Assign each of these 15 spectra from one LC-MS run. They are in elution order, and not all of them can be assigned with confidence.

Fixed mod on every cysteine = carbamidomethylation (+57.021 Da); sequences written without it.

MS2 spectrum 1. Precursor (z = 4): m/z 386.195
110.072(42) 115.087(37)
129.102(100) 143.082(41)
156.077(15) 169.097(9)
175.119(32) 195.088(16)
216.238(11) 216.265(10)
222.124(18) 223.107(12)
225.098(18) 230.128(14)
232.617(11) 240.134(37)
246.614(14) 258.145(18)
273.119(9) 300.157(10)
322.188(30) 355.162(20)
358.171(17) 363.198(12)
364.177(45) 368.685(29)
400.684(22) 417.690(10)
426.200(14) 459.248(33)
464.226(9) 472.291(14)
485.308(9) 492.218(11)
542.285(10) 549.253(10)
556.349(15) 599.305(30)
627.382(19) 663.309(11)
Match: GHLPHHGSVAGETSR (probable, 90%)
Modifications: none; Protein: CBS domain-containing protein (LOC100829015, I1I2S1)
Fragment matches: y1 +R 175.12, y3 +TS 363.20, b2 +GH 195.09, b5 +LPH 542.29, b7++ +HG 368.69, Imm-H 110.07

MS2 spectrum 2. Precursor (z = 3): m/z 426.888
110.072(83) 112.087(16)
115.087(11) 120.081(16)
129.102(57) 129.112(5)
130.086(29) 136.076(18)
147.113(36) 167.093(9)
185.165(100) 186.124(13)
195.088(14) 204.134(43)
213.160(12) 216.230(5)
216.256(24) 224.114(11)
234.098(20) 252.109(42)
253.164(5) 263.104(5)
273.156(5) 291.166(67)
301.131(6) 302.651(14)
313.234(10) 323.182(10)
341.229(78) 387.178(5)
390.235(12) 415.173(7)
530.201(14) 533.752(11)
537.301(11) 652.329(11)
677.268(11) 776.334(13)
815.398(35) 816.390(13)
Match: LVGGHYDFVSGK (confident, 99%)
Modifications: none; Protein: Carbonic anhydrase (LOC100834303, A0A0Q3GCH7)
Fragment matches: y1 +K 147.11, y2 +G 204.13, y3 +S 291.17, y4 +V 390.24, y5 +F 537.30, y6 +D 652.33, y7 +Y 815.40, y10++ +GGH 533.75, b2 +LV 213.16, y1-H2O 129.10, y1-NH3 130.09, y2-H2O 186.12, y3-H2O 273.16, a2 185.17, int(GH-CO) 167.09, int(GH) 195.09, int(GGH) 252.11, int(DF) 263.10, int(HY) 301.13, int(GGHY) 415.17, Imm-H 110.07, Imm-F 120.08, Imm-Y 136.08

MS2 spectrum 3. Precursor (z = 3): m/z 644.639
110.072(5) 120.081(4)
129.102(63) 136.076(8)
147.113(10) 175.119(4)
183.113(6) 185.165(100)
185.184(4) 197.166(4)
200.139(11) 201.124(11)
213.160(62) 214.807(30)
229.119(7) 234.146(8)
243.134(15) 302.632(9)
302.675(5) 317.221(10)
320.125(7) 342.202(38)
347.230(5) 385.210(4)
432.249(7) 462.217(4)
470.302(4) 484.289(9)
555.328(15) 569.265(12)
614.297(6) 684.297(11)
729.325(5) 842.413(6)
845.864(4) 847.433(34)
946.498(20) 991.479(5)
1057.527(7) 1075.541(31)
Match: KIGFDLDSDEKDSSYGR (probable, 90%)
Modifications: none; Protein: Clp R domain-containing protein (LOC100825356, I1ITH3)
Fragment matches: y1 +R 175.12, y5 569.27, y6 +D 684.30, y15++ 845.86, b9 991.48, y8-H2O++ 462.22, Imm-F 120.08, Imm-Y 136.08

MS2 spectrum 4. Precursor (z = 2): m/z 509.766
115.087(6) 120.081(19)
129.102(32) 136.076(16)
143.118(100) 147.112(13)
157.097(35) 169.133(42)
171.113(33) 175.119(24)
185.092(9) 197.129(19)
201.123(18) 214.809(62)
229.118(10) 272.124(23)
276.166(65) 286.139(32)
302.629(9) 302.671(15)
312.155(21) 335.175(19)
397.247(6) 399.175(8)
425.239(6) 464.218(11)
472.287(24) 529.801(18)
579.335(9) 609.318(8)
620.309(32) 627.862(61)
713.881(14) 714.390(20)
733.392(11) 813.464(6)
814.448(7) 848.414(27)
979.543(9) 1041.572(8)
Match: GLDLGVEGMK (confident, 99%)
Modifications: none; Protein: peptidylprolyl isomerase (BRADI_1g54970v3, A0A0Q3NSR7)
Fragment matches: y1 +K 147.11, y3 +GM 335.18, y4 +E 464.22, y6 +GV 620.31, y7 +L 733.39, y8 +D 848.41, b2 +GL 171.11, b3 +D 286.14, y1-H2O 129.10, a2 143.12

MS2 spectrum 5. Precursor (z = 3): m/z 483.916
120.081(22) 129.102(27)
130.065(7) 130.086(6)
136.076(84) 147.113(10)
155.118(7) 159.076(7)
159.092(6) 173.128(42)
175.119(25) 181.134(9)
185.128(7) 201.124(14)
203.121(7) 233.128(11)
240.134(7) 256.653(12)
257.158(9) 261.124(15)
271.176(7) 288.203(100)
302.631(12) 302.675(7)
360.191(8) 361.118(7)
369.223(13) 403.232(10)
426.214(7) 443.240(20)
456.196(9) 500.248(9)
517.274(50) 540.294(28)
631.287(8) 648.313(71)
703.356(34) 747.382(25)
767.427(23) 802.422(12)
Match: KQWPYVMNDLR (confident, 99%)
Modifications: none; Protein: Uncharacterized protein (BRADI_1g25430v3, A0A2K2DL14)
Fragment matches: y1 +R 175.12, y2 +L 288.20, y3 +D 403.23, y4 +N 517.27, y5 +M 648.31, y6 +V 747.38, b2 +KQ 257.16, b3 +W 443.24, b4 +P 540.29, b5 +Y 703.36, b6 +V 802.42, y2-NH3 271.18, y4-NH3 500.25, y5-NH3 631.29, b2-NH3 240.13, b3-NH3 426.21, int(PY-CO) 233.13, int(PY) 261.12, int(PYV) 360.19, int(MND) 361.12, Imm-Y 136.08, Imm-W 159.09

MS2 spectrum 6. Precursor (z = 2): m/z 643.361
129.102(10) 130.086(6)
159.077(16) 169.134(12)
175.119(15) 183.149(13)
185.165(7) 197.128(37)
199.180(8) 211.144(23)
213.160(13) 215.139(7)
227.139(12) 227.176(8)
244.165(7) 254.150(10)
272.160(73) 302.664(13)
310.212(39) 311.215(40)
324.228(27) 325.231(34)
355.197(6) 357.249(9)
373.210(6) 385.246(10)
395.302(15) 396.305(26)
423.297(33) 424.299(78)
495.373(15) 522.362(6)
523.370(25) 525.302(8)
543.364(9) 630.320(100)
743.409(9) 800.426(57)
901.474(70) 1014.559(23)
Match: TGLLTGLPGATER (confident, 99%)
Modifications: none; Protein: NAD-dependent epimerase/dehydratase domain-containing protein (LOC100842525, I1GSM3)
Fragment matches: y1 +R 175.12, y6 630.32, y7 +L 743.41, y8 +G 800.43, y9 +T 901.47, y10 +L 1014.56, b2 +TG 159.08, b3 +L 272.16, b4 +L 385.25, b3-H2O 254.15, b6-H2O 525.30, a3 244.17, a4 357.25, int(LP-CO) 183.15, int(LT-H2O) 197.13, int(LL-CO) 199.18, int(LP) 211.14, int(LT) 215.14, int(LL) 227.18

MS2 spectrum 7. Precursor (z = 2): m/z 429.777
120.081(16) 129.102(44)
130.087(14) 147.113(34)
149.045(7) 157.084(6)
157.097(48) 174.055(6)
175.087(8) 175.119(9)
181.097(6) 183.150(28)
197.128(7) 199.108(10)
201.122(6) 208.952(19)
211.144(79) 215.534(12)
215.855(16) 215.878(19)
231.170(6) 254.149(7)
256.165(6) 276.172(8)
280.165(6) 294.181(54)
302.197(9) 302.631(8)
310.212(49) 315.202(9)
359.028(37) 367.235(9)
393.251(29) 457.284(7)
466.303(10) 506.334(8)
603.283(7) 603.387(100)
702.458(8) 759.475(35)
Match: VGVPLVFK (confident, 99%)
Modifications: none; Protein: 3-deoxy-8-phosphooctulonate synthase (LOC100832198, I1ITK2)
Fragment matches: y1 +K 147.11, y2 +F 294.18, y3 +V 393.25, y4 +L 506.33, y5 +P 603.39, y5++ 302.20, y6 +V 702.46, y7 +G 759.48, b2 +VG 157.10, b3 +V 256.17, b5 +PL 466.30, y1-NH3 130.09, y2-H2O 276.17, a2 129.10, int(PL-CO) 183.15, int(VP) 197.13, int(PL) 211.14, int(GVP) 254.15, int(VPL) 310.21, int(GVPL) 367.24, int(PLVF) 457.28, Imm-F 120.08

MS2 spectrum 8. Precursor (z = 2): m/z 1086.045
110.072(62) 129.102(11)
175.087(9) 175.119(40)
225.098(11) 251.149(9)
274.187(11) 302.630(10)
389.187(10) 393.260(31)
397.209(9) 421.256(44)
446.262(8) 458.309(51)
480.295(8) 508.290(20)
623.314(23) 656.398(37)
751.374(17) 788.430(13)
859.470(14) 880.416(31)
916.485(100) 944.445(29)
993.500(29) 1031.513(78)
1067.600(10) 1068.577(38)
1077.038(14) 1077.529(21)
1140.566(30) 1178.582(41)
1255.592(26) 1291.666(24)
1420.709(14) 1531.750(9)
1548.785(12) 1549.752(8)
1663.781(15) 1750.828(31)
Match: GLLHSDQELFNGASQDALVR via the M+1 peak (probable, 90%)
Modifications: none
Fragment matches: y1 +R 175.12, y2 +V 274.19, y4 +AL 458.31, y7 +SQD 788.43, y8 +A 859.47, y9 +G 916.49, b4 421.26, b5 +S 508.29, b6 +D 623.31, b7 +Q 751.37, b8 +E 880.42, b9 +L 993.50, b10 +F 1140.57, a4 393.26, a5 480.30, prec-NH3++ 1077.04, int(HS) 225.10, int(LH) 251.15, Imm-H 110.07

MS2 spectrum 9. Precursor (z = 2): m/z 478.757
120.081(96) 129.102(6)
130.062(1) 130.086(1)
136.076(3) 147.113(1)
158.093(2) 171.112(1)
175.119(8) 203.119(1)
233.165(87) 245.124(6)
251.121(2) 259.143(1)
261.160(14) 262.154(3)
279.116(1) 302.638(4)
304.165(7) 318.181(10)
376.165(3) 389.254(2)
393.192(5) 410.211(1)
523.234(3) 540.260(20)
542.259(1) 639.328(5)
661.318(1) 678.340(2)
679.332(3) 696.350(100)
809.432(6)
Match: FIGVFMSR (confident, 99%)
Modifications: none; Protein: NAD-dependent epimerase/dehydratase domain-containing protein (LOC100821428, I1IIN2)
Fragment matches: y1 +R 175.12, y2 +S 262.15, y3 +M 393.19, y4 +F 540.26, y5 +V 639.33, y6 +G 696.35, y7 +I 809.43, b2 +FI 261.16, b3 +G 318.18, y1-NH3 158.09, y2-NH3 245.12, y3-NH3 376.17, y4-NH3 523.23, y6-H2O 678.34, a2 233.17, int(IG) 171.11, int(FM-CO) 251.12, int(FM) 279.12, int(GVF) 304.17, Imm-F 120.08

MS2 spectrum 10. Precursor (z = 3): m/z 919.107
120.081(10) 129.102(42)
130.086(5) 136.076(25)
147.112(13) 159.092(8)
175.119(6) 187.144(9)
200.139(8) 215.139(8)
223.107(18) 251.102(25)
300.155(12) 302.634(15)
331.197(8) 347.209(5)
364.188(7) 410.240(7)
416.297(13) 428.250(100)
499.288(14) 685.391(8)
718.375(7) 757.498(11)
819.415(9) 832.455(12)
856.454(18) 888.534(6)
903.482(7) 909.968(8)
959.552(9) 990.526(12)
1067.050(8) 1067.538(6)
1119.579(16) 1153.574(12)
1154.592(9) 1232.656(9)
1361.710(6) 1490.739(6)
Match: SYISGYQASKDDMGVYSAFSVAPPSK (probable, 90%)
Modifications: none; Protein: Translation elongation factor EF1B beta/delta subunit guanine nucleotide exchange domain-containing protein (LOC100829465, I1GSE3)
Fragment matches: y1 +K 147.11, y3 +PS 331.20, y4 +P 428.25, y5 +A 499.29, y7 +SV 685.39, y8 +F 832.46, y9 +A 903.48, y10 +S 990.53, y11 +Y 1153.57, b2 +SY 251.10, b3 +I 364.19, y1-H2O 129.10, y1-NH3 130.09, y4-H2O 410.24, a2 223.11, Imm-F 120.08, Imm-Y 136.08
Probable second peptide in the scan: AKFEELCSDLIDRLK/2 at m/z 918.98, with b2 200.14, b3 347.21, y3 416.30, b6 718.38, y6 757.50, y8 959.55, y9 1119.58, y11 1361.71

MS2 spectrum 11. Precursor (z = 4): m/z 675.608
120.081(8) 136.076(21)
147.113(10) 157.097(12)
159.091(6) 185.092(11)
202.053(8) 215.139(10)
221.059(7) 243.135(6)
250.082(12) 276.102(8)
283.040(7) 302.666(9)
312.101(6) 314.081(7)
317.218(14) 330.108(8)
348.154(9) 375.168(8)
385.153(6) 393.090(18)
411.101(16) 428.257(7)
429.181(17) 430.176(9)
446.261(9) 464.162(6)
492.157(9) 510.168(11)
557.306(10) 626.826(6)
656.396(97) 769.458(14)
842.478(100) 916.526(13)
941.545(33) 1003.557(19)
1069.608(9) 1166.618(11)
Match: IEGNLPLYGFHDPASFVNSIQKPR (possible, 60%); else anything else (possible, 40%)
Fragment matches: y7 842.48, y8 +V 941.55, b2 +IE 243.14, a2 215.14, Imm-F 120.08, Imm-Y 136.08

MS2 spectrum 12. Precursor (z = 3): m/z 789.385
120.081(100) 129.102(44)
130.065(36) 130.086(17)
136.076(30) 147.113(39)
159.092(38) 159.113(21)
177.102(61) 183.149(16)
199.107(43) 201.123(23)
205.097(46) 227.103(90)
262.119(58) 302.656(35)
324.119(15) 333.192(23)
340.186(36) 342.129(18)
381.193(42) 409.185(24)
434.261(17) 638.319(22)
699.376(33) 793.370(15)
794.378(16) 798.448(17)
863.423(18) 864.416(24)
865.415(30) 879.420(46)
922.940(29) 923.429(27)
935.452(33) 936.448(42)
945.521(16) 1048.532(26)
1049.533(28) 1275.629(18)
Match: GFGFISPEDGGEDLFVHQSSIK (probable, 90%)
Modifications: none; Protein: Uncharacterized protein (LOC100834082, I1GL67)
Fragment matches: y1 +K 147.11, y4 +SSI 434.26, y6 +HQ 699.38, y7 +V 798.45, y8 +F 945.52, y16++ 879.42, y17++ +S 922.94, b2 +GF 205.10, b3 +G 262.12, b4 +F 409.19, y1-H2O 129.10, y1-NH3 130.09, a2 177.10, a4 381.19, int(PED-H2O) 324.12, int(PED) 342.13, Imm-F 120.08

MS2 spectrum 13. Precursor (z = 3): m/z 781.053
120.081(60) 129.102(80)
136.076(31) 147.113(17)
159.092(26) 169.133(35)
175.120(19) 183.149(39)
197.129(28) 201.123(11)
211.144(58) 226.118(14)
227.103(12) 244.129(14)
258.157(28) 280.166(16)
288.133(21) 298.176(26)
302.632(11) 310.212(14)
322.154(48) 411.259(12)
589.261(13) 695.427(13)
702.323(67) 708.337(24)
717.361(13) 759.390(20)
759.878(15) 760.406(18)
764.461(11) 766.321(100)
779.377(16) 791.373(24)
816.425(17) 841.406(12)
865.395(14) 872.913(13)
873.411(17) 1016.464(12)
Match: LPVTWYPASFADKVPMTDM(ox)R (probable, 90%)
Modifications: oxidation on M19; Protein: Fibronectin type III-like domain-containing protein (LOC100820868, A0A0Q3EAL0)
Fragment matches: y1 +R 175.12, y2 +M(ox) 322.15, y6 766.32, y7 +V 865.40, y14++ 791.37, y15++ +Y 872.91, y17++ +TW 1016.46, b2 +LP 211.14, b3 +V 310.21, b4 +T 411.26, b6 +WY 760.41, y2-CH4SO 258.16, y6-CH4SO 702.32, a2 183.15, int(PV-CO) 169.13, int(PV) 197.13, int(VT) 201.12, int(DK) 244.13, int(PVT-H2O) 280.17, int(TW) 288.13, int(PVT) 298.18, int(PASFAD) 589.26, Imm-F 120.08, Imm-Y 136.08, Imm-W 159.09, y15++ iso1 873.41

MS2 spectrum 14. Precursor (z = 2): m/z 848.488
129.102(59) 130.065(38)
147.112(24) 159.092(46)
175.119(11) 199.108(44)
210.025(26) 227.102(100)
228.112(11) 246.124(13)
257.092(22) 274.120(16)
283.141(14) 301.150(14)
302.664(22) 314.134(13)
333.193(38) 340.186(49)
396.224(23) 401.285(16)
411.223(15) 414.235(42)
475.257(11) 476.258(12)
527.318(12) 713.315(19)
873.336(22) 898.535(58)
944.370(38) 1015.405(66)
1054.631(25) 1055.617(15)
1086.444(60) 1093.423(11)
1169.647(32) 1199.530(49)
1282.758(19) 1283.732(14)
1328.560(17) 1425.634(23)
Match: GDKLIDGVPATLDLLR (probable, 90%)
Modifications: none; Protein: phosphoglycolate phosphatase (LOC100836828, I1IZ52)
Fragment matches: y1 +R 175.12, y3 +LL 401.29, y8 898.54, y10 +GV 1054.63, y11 +D 1169.65, b3 +GDK 301.15, b4 +L 414.24, b5 +I 527.32, b3-H2O 283.14, b4-H2O 396.22, b10-NH3++ 475.26

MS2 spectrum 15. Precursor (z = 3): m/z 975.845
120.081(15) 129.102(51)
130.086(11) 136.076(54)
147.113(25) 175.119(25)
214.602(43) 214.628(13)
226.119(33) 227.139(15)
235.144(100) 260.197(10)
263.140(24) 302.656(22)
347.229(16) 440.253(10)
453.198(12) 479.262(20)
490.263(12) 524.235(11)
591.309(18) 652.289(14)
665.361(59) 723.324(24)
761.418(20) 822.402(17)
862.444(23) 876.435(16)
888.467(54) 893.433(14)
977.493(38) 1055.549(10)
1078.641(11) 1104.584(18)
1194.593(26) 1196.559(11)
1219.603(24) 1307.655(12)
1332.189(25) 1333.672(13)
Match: YVPFNLRDIAQGGFKDGEEISLESLK (possible, 60%); else anything else (possible, 40%)
Fragment matches: y1 +K 147.11, y2 +L 260.20, y3 +S 347.23, y10 1104.58, y11 +D 1219.60, y24++ 1332.19, y24+++ 888.47, b2 +YV 263.14, y1-H2O 129.10, y1-NH3 130.09, a2 235.14, Imm-F 120.08, Imm-Y 136.08

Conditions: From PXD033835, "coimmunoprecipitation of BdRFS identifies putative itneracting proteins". Sample origin: Brachypodium distachyon. Conditions of this sample: material: leaf; health: healthy; extract: co-immunoprecipitation eluate, in-gel trypsin digest. Enzymatic digestion was performed using trypsin. Instrument = Q Exactive HF; fragmentation = HCD.